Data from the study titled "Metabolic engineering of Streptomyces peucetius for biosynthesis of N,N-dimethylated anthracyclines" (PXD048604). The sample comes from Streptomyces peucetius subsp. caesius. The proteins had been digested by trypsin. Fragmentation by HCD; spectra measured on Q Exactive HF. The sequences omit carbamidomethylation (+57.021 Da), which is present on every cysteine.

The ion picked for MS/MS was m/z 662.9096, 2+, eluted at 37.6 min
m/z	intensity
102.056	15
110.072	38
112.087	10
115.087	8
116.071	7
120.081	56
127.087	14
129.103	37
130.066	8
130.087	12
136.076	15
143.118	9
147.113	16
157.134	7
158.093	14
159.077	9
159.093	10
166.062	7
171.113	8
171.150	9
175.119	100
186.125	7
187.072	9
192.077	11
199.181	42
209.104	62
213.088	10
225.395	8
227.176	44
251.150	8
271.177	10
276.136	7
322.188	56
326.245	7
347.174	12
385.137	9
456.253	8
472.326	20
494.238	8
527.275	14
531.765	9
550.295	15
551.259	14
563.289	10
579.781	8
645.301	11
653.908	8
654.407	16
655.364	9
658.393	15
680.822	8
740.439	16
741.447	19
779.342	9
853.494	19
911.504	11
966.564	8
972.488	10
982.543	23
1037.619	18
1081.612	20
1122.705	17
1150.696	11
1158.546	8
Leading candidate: LLVANRGEIAIR
Est. probability: 99%
Alternative assignments: none
Mods: none
Explained intensity: 39%
Bond coverage: 7 of 11
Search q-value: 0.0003
Species: Streptomyces peucetius
Precursor neutral mass: 1323.805 Da
Residues the ladder does not order: A4-R6, G7-E8
Matched peaks: 175.12 y1 | 472.33 y4 | 658.39 y6 | 227.18 b2 | 326.25 b3 | 853.49 b8 | 966.56 b9 | 1037.62 b10 | 1150.70 b11 | 158.09 y1-17 | 271.18 y2-17 | 911.50 y8-17 | 456.25 y8-17(2+) | 982.54 y9-17 | 1081.61 y10-17 | 199.18 a2 | 1122.71 a11 | 653.91 precursor-18(2+) | 102.06 Imm-E | 112.09 Imm-R-17